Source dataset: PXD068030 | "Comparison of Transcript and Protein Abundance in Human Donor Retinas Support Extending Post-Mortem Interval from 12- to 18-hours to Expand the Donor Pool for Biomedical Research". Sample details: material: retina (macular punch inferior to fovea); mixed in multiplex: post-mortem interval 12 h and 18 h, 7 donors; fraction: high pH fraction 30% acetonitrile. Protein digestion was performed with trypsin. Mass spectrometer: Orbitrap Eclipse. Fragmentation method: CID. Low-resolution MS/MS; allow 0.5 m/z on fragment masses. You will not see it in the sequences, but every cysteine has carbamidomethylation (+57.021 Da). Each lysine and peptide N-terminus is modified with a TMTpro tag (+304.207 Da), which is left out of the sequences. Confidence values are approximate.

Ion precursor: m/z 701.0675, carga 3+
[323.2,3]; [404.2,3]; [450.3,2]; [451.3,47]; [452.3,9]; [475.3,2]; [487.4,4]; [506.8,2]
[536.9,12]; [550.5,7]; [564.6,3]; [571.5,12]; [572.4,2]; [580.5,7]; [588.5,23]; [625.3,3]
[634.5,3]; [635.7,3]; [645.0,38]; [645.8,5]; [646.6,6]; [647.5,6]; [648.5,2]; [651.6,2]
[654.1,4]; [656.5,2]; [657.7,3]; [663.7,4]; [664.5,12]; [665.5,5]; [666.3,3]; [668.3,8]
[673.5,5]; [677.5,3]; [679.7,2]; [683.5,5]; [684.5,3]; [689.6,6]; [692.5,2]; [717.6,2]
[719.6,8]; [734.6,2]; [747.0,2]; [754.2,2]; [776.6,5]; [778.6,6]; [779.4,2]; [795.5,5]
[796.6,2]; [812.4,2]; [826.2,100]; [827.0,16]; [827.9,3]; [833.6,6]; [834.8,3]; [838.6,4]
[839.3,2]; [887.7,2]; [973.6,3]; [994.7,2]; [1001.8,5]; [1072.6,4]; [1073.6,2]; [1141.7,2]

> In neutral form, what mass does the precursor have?
Computed: 2100.181 Da. Method: (m/z − 1.00728) × 3.

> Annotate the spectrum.
mz,ion
451.3,y1
550.5,y2
664.5,y3
795.5,y4
634.5,b3
973.6,b6
1072.6,b7
536.9,b7++
719.6,b10++
826.2,b12++
571.5,b8-H2O++
645.0,b9-H2O++
452.3,y1 iso1
665.5,y3 iso1
796.6,y4 iso1
1073.6,b7 iso1

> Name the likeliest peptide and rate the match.
#1 LSEPLEVSFMNVK (almost certain)

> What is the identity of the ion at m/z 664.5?
The ion y3 accounts for m/z 664.5: the last 3 residues (NVK), charge 1+.

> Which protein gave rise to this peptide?
Nesprin-1 (SYNE1, Q8NF91), residues 731 to 743.

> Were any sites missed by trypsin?
No, none.